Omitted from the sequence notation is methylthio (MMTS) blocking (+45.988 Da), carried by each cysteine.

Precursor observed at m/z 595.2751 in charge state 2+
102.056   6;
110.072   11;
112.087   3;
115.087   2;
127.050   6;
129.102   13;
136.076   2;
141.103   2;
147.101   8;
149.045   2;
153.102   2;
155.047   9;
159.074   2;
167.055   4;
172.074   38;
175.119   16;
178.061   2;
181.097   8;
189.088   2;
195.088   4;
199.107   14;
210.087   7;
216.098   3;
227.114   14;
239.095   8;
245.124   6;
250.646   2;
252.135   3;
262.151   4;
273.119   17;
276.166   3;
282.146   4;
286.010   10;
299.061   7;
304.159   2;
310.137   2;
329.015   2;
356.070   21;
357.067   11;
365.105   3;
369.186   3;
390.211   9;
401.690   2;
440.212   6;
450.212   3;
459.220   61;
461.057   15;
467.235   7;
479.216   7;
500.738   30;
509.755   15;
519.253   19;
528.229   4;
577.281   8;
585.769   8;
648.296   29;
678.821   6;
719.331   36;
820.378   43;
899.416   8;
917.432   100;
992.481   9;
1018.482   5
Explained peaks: 102.056 is imm. E, 112.087 is imm. R-NH3, 155.047 is b_2-NH3, 172.074 is b_2, 175.119 is y_1, 181.097 is internal TP-H2O, 199.107 is internal TP, 216.098 is internal NT, 245.124 is a_3, 262.151 is y_2, 273.119 is b_3, 390.211 is y_3, 401.690 is y_7-H2O++, 450.212 is y_8-H2O++, 459.220 is y_8++, 500.738 is y_9-H2O++, 519.253 is y_4, 528.229 is internal PTAEE, 648.296 is y_5, 719.331 is y_6, 820.378 is y_7, 899.416 is y_8-H2O, 917.432 is y_8, 1018.482 is y_9
Rank 1: GNTPTAEEQSR
Estimated probability: 0.99
Close rivals: none found
Mods: none | Molecular formula: C46H76N16O21 | Calculated mass: 1188.5371 Da | Bonds covered: 9 of 10 | Protein: Protein 4.1 (EPB41, A0A8V0Z185) | Organism: Gallus gallus | Measured neutral mass: 1188.536 Da | Termini: one end was not made by the enzyme | Order taken from the database: G1-N2

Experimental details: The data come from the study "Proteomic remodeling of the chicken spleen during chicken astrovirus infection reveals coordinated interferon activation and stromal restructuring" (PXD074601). Sample: Gallus gallus. Experimental condition: strain: specific-pathogen-free White Leghorn; material: spleen; time: 4 days post-infection. The peptides come from proteins digested with trypsin. Acquisition instrument: Q Exactive.